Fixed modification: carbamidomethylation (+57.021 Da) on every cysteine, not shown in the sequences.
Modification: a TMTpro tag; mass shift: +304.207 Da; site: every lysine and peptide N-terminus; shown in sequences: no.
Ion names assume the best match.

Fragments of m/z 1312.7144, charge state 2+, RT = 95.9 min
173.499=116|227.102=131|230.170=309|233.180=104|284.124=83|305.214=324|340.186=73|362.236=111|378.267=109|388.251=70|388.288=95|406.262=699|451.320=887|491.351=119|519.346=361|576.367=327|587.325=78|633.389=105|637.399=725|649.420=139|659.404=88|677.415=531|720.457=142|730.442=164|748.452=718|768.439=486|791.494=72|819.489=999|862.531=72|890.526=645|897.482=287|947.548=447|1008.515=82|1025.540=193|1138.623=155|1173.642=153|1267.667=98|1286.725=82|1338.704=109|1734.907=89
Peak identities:
451.320 → y(1) +K
637.399 → y(2) +W
768.439 → y(3) +M
897.482 → y(4) +E
1025.540 → y(5) +Q
1138.623 → y(6) +L
1267.667 → y(7) +E
1338.704 → y(8) +A
1734.907 → y(12)
406.262 → b(1) +T
519.346 → b(2) +L
576.367 → b(3) +G
677.415 → b(4) +T
748.452 → b(5) +A
819.489 → b(6) +A
890.526 → b(7) +A
947.548 → b(8) +G
1173.642 → b(10) +PE
1286.725 → b(11) +L
1008.515 → y(5)-NH3
659.404 → b(4)-H2O
730.442 → b(5)-H2O
378.267 → a(1)
491.351 → a(2)
649.420 → a(4)
720.457 → a(5)
791.494 → a(6)
862.531 → a(7)
227.102 → PE internal
284.124 → GPE internal
340.186 → PEL internal
305.214 → tag ion
Possible peptides:
1. TLGTAAAGPELAELQEMWK	0.99
PTMs: only the fixed ones; Elemental formula: C105[13C]14H192N24[15N]4O35S; Calculated monoisotopic mass: 2623.4177 Da; Mass error: -1.3 ppm; Source protein: Spectrin beta chain, non-erythrocytic 2 (Sptbn2, Q9QWN8); Location: 1553-1571; Neutral mass: 2623.414 Da; Stretches of unproven order: P9-E10

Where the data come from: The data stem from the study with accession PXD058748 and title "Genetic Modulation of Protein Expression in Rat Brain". Sampled organism(s): Rattus norvegicus. Sample conditions: material: whole brain. The proteins were cleaved with trypsin. Measured on Orbitrap Fusion (HCD).